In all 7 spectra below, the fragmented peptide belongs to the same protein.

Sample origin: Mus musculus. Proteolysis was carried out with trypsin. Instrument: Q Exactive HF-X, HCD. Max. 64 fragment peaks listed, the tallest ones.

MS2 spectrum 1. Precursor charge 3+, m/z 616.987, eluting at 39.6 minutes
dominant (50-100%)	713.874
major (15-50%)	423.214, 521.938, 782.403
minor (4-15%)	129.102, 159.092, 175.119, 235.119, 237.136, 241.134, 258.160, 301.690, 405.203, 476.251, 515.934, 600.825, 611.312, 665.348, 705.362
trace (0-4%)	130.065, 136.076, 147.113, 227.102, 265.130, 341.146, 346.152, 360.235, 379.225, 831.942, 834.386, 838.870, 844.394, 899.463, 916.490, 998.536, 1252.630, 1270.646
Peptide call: WVHPENAVNAEASLRR
Confidence in the match: secure, 99%
Ion assignments:
175.12  y1
301.69  y5^2
916.49  y8
600.83  y11^2
665.35  y12^2
713.87  y13^2
476.25  y13^3
782.40  y14^2
521.94  y14^3
831.94  y15^2
423.21  b3
834.39  b7
899.46  y8-NH3
998.54  y9-NH3
705.36  y13-NH3^2
405.20  b3-H2O
258.16  a2
611.31  parent-NH3^3
227.10  internal PE
235.12  internal HP
237.14  internal VH
341.15  internal PEN
159.09  imm W

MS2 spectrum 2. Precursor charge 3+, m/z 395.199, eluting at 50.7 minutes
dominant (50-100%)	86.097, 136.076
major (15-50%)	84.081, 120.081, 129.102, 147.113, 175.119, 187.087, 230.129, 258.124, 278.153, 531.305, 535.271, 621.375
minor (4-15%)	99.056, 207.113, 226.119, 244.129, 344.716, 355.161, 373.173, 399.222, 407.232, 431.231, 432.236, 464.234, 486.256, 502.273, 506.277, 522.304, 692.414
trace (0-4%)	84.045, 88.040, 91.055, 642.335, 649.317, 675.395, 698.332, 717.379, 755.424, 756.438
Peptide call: DKELYAWMK
Confidence in the match: secure, 99%
Ion assignments:
147.11  y1
278.15  y2
464.23  y3
535.27  y4
698.33  y5
244.13  b2
373.17  b3
187.09  b3^2
486.26  b4
649.32  b5
129.10  y1-H2O
226.12  b2-H2O
355.16  b3-H2O
88.04  a1
230.13  internal AW-CO
258.12  internal AW
84.05  imm E-H2O
84.08  imm K-NH3
86.10  imm L/I
136.08  imm Y

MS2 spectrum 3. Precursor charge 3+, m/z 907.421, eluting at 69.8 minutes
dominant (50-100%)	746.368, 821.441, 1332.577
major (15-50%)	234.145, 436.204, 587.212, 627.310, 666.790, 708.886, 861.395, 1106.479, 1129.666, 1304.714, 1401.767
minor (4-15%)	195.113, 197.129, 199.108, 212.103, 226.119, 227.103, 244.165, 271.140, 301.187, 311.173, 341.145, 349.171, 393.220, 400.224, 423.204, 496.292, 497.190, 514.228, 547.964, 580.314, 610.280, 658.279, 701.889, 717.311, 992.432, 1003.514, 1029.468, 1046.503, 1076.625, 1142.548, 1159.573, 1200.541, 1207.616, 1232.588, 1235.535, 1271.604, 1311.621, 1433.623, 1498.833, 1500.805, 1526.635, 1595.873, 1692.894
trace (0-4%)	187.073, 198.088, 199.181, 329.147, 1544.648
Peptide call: AAQENLNTFGLQTPENMDPNVSDSK
Confidence in the match: secure, 99%
Ion assignments:
234.15  y2
349.17  y3
436.20  y4
746.37  y7
861.40  y8
992.43  y9
1106.48  y10
1235.54  y11
1332.58  y12
666.79  y12^2
1433.62  y13
717.31  y13^2
271.14  b3
514.23  b5
627.31  b6
1159.57  b11
658.28  y12-NH3^2
1544.65  y14-NH3
610.28  b6-NH3
1029.47  b10-NH3
1142.55  b11-NH3
199.11  internal TP
212.10  internal PN
227.10  internal PE
311.17  internal PNV
329.15  internal AQE
341.15  internal PEN
587.21  internal PENMD

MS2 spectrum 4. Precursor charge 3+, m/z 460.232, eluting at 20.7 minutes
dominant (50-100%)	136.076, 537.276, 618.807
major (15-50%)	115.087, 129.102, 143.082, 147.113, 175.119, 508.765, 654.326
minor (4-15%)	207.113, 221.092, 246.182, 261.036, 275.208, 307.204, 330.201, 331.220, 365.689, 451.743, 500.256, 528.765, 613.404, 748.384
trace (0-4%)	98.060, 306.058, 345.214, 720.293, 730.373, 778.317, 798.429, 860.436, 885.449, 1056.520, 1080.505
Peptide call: AAYGNSQAVGERR
Confidence in the match: secure, 99%
Ion assignments:
175.12  y1
331.22  y2
451.74  y8^2
508.77  y9^2
537.28  y10^2
618.81  y11^2
654.33  y12^2
143.08  b2
500.26  y4-NH3
798.43  y7-NH3
885.45  y8-NH3
1056.52  y10-NH3
528.77  y10-NH3^2
115.09  a2
221.09  internal YG
136.08  imm Y

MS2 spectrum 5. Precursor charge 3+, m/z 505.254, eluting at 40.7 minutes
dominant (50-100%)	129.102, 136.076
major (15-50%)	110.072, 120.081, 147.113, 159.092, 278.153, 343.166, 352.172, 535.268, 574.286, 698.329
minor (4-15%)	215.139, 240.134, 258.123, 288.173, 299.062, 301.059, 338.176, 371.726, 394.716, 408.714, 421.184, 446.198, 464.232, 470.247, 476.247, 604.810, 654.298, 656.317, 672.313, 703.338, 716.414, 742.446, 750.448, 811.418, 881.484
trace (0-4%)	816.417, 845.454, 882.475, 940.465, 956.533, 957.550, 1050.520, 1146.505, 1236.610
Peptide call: SSRDKELYAWMK
Confidence in the match: secure, 99%
Ion assignments:
147.11  y1
278.15  y2
464.23  y3
535.27  y4
698.33  y5
811.42  y6
940.47  y7
446.20  b4
574.29  b5
703.34  b6
352.17  b6^2
816.42  b7
408.71  b7^2
1050.52  b9
1236.61  b10
129.10  y1-H2O
343.17  b6-H2O^2
258.12  internal AW
421.18  internal YAW
136.08  imm Y
159.09  imm W

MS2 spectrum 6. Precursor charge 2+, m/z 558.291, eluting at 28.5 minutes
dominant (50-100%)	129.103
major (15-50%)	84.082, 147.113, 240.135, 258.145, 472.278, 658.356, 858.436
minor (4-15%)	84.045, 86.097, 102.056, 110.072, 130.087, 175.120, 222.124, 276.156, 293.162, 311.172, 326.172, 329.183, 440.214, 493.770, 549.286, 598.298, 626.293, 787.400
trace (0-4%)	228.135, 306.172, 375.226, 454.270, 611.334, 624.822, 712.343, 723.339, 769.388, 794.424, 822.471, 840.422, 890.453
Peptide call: EKAEWPVEK
Confidence in the match: secure, 99%
Ion assignments:
147.11  y1
276.16  y2
375.23  y3
472.28  y4
658.36  y5
787.40  y6
858.44  y7
493.77  y8^2
258.15  b2
329.18  b3
840.42  b7
129.10  y1-H2O
130.09  y1-NH3
454.27  y4-H2O
769.39  y6-H2O
240.14  b2-H2O
311.17  b3-H2O
440.21  b4-H2O
626.29  b5-H2O
102.06  a1
549.29  parent-H2O^2
326.17  internal PVE
84.05  imm E-H2O
84.08  imm K-NH3

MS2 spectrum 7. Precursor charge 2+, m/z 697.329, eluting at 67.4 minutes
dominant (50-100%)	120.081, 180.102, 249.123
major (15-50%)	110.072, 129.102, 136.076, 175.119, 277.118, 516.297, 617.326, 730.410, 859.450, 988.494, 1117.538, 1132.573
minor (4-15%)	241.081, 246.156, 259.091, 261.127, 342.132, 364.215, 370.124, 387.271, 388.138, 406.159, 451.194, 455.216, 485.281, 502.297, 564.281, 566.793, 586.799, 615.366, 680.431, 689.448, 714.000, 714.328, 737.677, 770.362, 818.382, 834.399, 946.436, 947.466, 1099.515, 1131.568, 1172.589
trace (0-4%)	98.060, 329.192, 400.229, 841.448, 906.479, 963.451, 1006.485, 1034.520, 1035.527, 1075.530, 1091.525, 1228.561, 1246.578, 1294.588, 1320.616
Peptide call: FEEEELDDVLR
Confidence in the match: secure, 99%
Ion assignments:
175.12  y1
387.27  y3
502.30  y4
617.33  y5
730.41  y6
859.45  y7
988.49  y8
1117.54  y9
1246.58  y10
277.12  b2
406.16  b3
841.45  y7-H2O
1228.56  y10-H2O
249.12  a2
241.08  internal EE-H2O
259.09  internal EE
370.12  internal EEE-H2O
388.14  internal EEE
120.08  imm F
Looks chimeric with: IM(ox)PEDIIINCSK, charge 2, m/z 696.35; its peaks: b2 261.13, y4 451.19, y5 564.28, y9 1034.52, y10 1131.57

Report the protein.
Probable JmjC domain-containing histone demethylation protein 2C (Jmjd1c, Q69ZK6).